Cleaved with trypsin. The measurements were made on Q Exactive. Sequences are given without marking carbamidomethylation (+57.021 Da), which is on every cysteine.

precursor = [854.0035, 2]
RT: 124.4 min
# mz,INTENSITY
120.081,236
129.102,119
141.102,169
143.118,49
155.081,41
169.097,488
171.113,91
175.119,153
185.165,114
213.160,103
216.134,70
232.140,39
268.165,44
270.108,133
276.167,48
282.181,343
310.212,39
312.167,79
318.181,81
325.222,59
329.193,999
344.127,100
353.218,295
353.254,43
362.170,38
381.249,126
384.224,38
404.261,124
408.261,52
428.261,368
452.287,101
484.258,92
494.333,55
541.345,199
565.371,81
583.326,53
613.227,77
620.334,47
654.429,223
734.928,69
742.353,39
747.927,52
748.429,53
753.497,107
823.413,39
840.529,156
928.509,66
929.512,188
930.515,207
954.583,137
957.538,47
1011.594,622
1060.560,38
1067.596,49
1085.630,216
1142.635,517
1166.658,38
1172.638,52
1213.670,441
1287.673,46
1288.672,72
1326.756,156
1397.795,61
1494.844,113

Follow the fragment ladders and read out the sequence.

The precursor sits at m/z 854.0035 with charge 2+, so the neutral mass is 1705.992 Da.

y ladder, starting at 19.018 for water plus a proton, read from the C-terminus:
y1 175.119: +156.101 = R
y2 232.140: +57.021 = G
y3 329.193: +97.053 = P
y4 428.261: +99.068 = V
y5 541.345: +113.084 = L/I
y6 654.429: +113.084 = L/I
y7 753.497: +99.068 = V
y8 840.529: +87.032 = S
y10 1011.594: +171.065 = a mass that would fit G + N
y11 1142.635: +131.041 = M
y12 1213.670: +71.035 = A
y13 1326.756: +113.086 = L/I
y14 1397.795: +71.039 = A
y15 1494.844: +97.049 = P
Remaining mass between the last y ion and MH+: 212.16 = a mass that would fit L/I + V

b series (read from the N-terminus; start 1.007, a proton):
b2 213.160: +212.153 = a mass that would fit L/I + V
b3 310.212: +97.052 = P
b4 381.249: +71.037 = A
b5 494.333: +113.084 = L/I
b6 565.371: +71.038 = A
b? 1166.658: +601.287 = a stretch of undetermined residues

So far the sequence reads <212.153>PALAM<171.065>SVLLVPGR, with masses in place of the unread parts. Leu and Ile weigh the same, so both are written L.

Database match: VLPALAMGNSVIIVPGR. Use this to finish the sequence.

212.153: VL, 212.152 by calculation
171.065: GN, 171.064 by calculation
Total: 1705.991 Da calculated, 1705.992 Da from the precursor.

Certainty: 0.99
Fragment annotation:
175.119 y1
232.140 y2
329.193 y3
428.261 y4
541.345 y5
654.429 y6
753.497 y7
840.529 y8
1011.594 y10
1142.635 y11
1213.670 y12
1326.756 y13
1397.795 y14
1494.844 y15
747.927 y15(2+)
213.160 b2
310.212 b3
381.249 b4
494.333 b5
565.371 b6
1166.658 b12
312.167 y3-NH3
185.165 a2
353.254 a4
141.102 int PA-CO
155.081 int PG
169.097 int PA
282.181 int LPA
353.218 int PALA
484.258 int PALAM
748.429 y15(2+)+i